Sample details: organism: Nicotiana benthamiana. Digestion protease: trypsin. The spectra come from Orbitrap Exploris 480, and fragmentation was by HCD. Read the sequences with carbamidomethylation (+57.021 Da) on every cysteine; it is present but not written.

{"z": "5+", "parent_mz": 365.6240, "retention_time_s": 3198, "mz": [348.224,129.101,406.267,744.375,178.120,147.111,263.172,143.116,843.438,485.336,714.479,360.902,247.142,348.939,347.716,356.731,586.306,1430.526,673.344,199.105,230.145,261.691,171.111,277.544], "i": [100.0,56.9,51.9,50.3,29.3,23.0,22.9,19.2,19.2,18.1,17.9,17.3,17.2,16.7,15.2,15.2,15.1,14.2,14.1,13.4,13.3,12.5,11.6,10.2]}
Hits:
1. SATKVDAAVVAPTKPLKK (0.90)
Mods: none
Formula: C82H146N22O24
Error: -2.4 ppm
Stretches of unproven order: S1-A7, V10-A11, T13-K14, P15-K17
Fragment assignments: 129.10 (y1-H2O), 406.27 (y7 2+), 744.38 (b8), 147.11 (y1), 843.44 (b9), 485.34 (y4), 714.48 (y6), 360.90 (y10 3+), 673.34 (b7)